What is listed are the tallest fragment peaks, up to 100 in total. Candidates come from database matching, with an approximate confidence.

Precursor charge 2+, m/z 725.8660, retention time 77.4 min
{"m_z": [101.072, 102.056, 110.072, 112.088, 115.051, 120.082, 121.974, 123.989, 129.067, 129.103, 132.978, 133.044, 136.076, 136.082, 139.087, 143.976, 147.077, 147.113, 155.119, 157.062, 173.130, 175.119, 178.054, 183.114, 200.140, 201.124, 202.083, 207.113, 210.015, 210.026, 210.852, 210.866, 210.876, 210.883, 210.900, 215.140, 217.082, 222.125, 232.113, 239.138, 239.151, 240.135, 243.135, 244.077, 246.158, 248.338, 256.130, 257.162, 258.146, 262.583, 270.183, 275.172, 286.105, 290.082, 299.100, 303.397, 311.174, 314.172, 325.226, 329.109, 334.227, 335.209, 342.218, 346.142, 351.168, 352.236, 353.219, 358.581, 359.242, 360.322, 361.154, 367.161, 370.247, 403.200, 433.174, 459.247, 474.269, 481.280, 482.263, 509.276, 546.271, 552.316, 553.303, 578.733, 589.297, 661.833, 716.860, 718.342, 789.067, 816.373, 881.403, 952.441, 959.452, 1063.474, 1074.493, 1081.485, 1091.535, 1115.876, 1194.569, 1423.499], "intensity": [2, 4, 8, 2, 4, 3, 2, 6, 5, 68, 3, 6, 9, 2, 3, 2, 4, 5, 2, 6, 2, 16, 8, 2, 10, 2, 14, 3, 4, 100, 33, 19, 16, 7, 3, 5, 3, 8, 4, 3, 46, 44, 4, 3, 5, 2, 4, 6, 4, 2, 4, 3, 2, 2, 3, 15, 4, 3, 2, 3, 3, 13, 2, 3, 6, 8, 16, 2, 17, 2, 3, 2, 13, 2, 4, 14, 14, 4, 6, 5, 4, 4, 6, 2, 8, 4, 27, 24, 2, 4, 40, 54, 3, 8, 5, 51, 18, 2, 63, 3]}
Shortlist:
1. QKLEAYEDDLAR (confidence 99%)
PTMs: none
Chemical formula: C62H99N17O23
Theoretical neutral mass: 1449.7100 Da
Precursor error: +5.1 ppm
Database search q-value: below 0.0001
Source protein: carboxylesterase (clt, Q9W2F4)
Position in protein: 353-364
Protein's organism: Drosophila melanogaster
Precursor neutral mass: 1449.717 Da
Order not fixed by the main ion series: none
Peak identities: 175.119 y1 | 246.158 y2 | 359.242 y3 | 474.269 y4 | 589.297 y5 | 718.342 y6 | 881.403 y7 | 952.441 y8 | 1081.485 y9 | 1194.569 y10 | 661.833 y11(2+) | 257.162 b2 | 370.247 b3 | 342.218 y3-17 | 1063.474 y9-18 | 239.151 b2-18 | 240.135 b2-17 | 352.236 b3-18 | 353.219 b3-17 | 481.280 b4-18 | 482.263 b4-17 | 552.316 b5-18 | 553.303 b5-17 | 959.452 b8-18 | 101.072 a1 | 716.860 precursor-18(2+) | 215.140 int(LE-28) | 243.135 int(LE) | 314.172 int(LEA) | 102.056 imm(E) | 112.088 imm(R-17) | 136.076 imm(Y)

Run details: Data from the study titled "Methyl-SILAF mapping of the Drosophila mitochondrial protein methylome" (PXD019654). The sample analysed here came from Drosophila melanogaster. Protease used: trypsin. The fragments were produced by HCD.